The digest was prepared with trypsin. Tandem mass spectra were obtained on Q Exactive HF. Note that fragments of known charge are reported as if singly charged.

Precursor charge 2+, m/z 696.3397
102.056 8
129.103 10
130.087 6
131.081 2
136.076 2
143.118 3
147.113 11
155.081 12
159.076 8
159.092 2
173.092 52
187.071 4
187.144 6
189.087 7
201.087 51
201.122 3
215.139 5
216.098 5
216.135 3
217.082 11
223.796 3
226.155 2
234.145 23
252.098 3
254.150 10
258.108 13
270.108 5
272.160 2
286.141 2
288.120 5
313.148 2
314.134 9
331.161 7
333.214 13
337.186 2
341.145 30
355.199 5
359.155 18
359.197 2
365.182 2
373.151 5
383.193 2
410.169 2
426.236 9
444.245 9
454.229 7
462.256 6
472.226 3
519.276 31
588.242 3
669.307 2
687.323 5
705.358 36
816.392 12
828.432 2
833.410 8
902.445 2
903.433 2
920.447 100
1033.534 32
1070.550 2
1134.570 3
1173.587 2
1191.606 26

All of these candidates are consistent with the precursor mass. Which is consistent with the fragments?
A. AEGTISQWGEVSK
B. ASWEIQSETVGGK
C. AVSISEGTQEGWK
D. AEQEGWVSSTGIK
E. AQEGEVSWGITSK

Selected: A, AEGTISQWGEVSK. Tally of matched b and y ions: 15 for A, 2 for B, 1 for C, 3 for D and 2 for E.

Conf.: fairly high
Identified fragments: 147.113 y1, 234.145 y2, 333.214 y3, 462.256 y4, 519.276 y5, 705.358 y6, 833.410 y7, 920.447 y8, 1033.534 y9, 1134.570 y10, 1191.606 y11, 201.087 b2, 258.108 b3, 359.155 b4, 687.323 b7, 129.103 y1-H2O, 130.087 y1-NH3, 216.135 y2-H2O, 444.245 y4-H2O, 816.392 y7-NH3, 902.445 y8-H2O, 1173.587 y11-H2O, 341.145 b4-H2O, 454.229 b5-H2O, 173.092 a2, 331.161 a4, 131.081 GT-CO internal, 159.076 GT internal, 187.071 EG internal, 187.144 TI-CO internal, 201.122 IS internal, 215.139 TI internal, 216.098 SQ internal, 254.150 GTI-H2O internal, 270.108 EGT-H2O internal, 272.160 GTI internal, 286.141 GEV internal, 288.120 EGT internal, 373.151 WGE internal, 102.056 imm E, 159.092 imm W